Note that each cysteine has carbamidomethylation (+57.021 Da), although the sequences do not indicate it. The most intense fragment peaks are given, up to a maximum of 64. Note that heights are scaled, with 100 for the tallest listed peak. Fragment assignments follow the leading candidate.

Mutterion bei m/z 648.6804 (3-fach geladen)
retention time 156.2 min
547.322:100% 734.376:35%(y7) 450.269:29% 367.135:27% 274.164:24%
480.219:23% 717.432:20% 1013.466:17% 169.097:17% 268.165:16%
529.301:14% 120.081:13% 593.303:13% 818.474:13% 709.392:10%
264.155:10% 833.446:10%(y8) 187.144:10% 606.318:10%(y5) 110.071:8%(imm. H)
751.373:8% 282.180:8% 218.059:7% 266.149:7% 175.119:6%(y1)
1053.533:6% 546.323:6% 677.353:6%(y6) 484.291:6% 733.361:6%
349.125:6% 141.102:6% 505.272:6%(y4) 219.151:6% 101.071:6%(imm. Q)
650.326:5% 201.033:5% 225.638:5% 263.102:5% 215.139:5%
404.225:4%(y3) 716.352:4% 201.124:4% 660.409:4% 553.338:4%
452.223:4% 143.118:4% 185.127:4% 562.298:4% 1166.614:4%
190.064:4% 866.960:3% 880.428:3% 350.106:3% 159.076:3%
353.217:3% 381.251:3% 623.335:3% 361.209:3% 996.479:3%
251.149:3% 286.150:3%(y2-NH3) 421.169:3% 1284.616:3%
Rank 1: (ac)-IDHVYGTLGIVGATTTQR
Reliability: high
Lower-ranked matches: none close
Formula: C85H138N24O28; Monoisotopic mass: 1943.0112 Da; Explained intensity: 15%; Organism: Homo sapiens; Stretches of unproven order: I1-I10, T16-Q17

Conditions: Sample: Homo sapiens. Conditions of this sample: material: breast tumour tissue (FFPE) spiked with super-SILAC mix. The data were collected using HCD fragmentation.